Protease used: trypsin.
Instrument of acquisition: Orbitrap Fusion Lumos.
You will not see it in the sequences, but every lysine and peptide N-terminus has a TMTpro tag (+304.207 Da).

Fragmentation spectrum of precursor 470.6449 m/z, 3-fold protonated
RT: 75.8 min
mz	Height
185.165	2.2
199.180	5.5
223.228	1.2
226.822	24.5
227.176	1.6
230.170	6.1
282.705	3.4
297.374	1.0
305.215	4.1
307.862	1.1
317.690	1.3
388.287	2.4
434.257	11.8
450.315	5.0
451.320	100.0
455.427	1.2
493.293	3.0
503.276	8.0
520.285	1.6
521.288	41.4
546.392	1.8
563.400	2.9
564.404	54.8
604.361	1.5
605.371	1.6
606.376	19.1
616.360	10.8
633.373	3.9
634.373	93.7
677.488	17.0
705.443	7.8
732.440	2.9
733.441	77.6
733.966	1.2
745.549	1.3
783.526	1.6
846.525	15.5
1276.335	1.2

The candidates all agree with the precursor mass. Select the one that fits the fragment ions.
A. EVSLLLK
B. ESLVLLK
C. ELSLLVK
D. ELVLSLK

Choose B, ESLVLLK. Compare the matched b and y ions: 7 for A, 9 for B, 3 for C and 5 for D.

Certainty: 0.98
Ions assigned: 199.180 -> internal LL-CO, 227.176 -> internal LL, 282.705 -> y2^2+, 305.215 -> tag ion, 434.257 -> b1, 451.320 -> y1, 493.293 -> a2, 503.276 -> b2-H2O, 521.288 -> b2, 546.392 -> y2-H2O, 564.404 -> y2, 606.376 -> a3, 616.360 -> b3-H2O, 634.373 -> b3, 677.488 -> y3, 705.443 -> a4, 733.441 -> b4, 846.525 -> b5